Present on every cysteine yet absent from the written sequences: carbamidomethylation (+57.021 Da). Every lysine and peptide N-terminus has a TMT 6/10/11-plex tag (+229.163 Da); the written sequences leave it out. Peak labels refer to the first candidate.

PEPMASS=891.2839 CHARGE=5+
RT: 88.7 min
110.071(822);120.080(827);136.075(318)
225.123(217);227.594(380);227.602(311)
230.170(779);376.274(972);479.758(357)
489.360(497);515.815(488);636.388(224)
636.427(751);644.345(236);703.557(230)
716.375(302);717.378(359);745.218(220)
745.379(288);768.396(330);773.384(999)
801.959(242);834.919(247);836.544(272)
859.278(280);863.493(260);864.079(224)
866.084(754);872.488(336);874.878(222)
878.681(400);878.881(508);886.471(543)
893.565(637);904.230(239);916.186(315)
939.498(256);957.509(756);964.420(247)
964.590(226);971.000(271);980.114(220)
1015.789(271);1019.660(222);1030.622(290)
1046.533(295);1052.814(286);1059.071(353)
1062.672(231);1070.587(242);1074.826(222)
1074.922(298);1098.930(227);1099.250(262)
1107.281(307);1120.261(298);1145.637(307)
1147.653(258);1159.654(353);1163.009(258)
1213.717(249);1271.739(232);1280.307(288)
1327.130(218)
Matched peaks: 110.071 (Imm-H), 120.080 (Imm-F), 230.170 (tag ion), 376.274 (y1), 489.360 (y2), 515.815 (y7^2), 636.388 (y9^2), 636.427 (y3), 644.345 (b4), 773.384 (b5), 836.544 (y5), 886.471 (b6), 893.565 (y6), 939.498 (b7-18), 957.509 (b7), 1030.622 (y7), 1070.587 (b8)
Peptide matches: {"DLADELALVDVM[Oxidation]EDKLKGEMM[Oxidation]DLQHGSLFLK": "unlikely, 35%", "DLADELALVDVM[Oxidation]EDKLKGEM[Oxidation]MDLQHGSLFLK": "unlikely, 30%", "DLADELALVDVMEDKLKGEM[Oxidation]M[Oxidation]DLQHGSLFLK": "unlikely, 25%"}
Same sequence; the site is what is uncertain.
Source protein: L-lactate dehydrogenase A chain (Ldha, P06151)
Observed mass: 4451.383 Da

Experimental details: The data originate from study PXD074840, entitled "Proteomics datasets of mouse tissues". In terms of species, the sample is from Mus musculus. Sample details: strain: C57BL/6N; sex: male and female mixed in TMT set. Enzymatic digestion was performed using trypsin. Instrument: Orbitrap Exploris 240 (fragmentation by HCD).